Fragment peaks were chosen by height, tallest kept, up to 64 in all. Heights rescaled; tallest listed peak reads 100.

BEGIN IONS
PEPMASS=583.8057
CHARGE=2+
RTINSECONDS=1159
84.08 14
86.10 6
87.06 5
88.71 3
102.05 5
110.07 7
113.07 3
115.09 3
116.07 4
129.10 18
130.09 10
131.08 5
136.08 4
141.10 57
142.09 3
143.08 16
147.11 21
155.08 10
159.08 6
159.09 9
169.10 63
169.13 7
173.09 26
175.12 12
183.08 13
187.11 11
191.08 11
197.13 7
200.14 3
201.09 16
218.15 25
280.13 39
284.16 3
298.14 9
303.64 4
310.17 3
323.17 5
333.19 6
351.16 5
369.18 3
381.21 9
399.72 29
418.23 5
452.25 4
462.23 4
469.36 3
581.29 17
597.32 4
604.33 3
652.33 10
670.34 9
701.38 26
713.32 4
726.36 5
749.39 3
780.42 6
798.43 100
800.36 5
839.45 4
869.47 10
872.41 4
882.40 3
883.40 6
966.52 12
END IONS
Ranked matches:
#1 EAPAPPK[Carboxymethyl]AEAK (75%)
Fragment annotation: 147.11 y1 | 218.15 y2 | 418.23 y4 | 604.33 y5 | 701.38 y6 | 798.43 y7 | 399.72 y7²⁺ | 869.47 y8 | 966.52 y9 | 201.09 b2 | 298.14 b3 | 369.18 b4 | 749.39 b7 | 129.10 y1-H2O | 130.09 y1-NH3 | 200.14 y2-H2O | 780.42 y7-H2O | 183.08 b2-H2O | 280.13 b3-H2O | 351.16 b4-H2O | 102.05 a1 | 173.09 a2 | 141.10 internal AP-CO | 169.10 internal AP | 284.16 internal PK[Carboxymethyl] | 381.21 internal PPK[Carboxymethyl] | 452.25 internal APPK[Carboxymethyl] | 581.29 internal PPK[Carboxymethyl]AE | 652.33 internal PPK[Carboxymethyl]AEA | 84.08 imm(K-NH3)

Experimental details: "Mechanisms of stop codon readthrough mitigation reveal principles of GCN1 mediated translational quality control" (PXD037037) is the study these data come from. The study covers Caenorhabditis elegans and Homo sapiens. enzyme=trypsin. Which instrument and fragmentation? Q Exactive HF and HCD.